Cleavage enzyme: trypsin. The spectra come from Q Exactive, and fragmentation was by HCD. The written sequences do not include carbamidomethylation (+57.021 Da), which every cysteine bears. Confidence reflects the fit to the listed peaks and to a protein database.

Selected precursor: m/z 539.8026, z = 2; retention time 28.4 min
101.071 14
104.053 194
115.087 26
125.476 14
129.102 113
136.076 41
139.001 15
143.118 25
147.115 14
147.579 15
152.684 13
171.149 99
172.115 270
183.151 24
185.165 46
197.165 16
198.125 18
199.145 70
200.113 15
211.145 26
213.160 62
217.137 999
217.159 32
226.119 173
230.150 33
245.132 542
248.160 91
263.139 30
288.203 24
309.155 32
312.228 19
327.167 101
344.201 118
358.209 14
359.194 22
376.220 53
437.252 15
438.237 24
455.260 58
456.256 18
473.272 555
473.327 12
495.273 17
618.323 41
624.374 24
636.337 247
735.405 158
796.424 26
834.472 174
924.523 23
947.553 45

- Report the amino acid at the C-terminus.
  Residue: lysine (K).

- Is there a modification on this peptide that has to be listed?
  No.

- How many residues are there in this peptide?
  Length: 9 residues.

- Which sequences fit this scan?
  MLVVYPQTK
Estimated probability: 99%

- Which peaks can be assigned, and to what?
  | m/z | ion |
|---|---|
| 101.071 | imm Q |
| 104.053 | imm M |
| 129.102 | y(1)-H2O |
| 136.076 | imm Y |
| 147.115 | y(1) |
| 171.149 | VV-CO internal |
| 185.165 | LV-CO internal |
| 198.125 | PQ-CO internal |
| 199.145 | VV internal |
| 213.160 | LV internal |
| 217.137 | a(2) |
| 226.119 | PQ internal |
| 230.150 | y(2)-H2O |
| 245.132 | b(2) |
| 248.160 | y(2) |
| 263.139 | VY internal |
| 309.155 | PQT-H2O internal |
| 312.228 | LVV internal |
| 327.167 | PQT internal |
| 344.201 | b(3) |
| 358.209 | y(3)-H2O |
| 359.194 | y(3)-NH3 |
| 376.220 | y(3) |
| 455.260 | y(4)-H2O |
| 473.272 | y(4) |
| 618.323 | y(5)-H2O |
| 636.337 | y(5) |
| 735.405 | y(6) |
| 834.472 | y(7) |
| 947.553 | y(8) |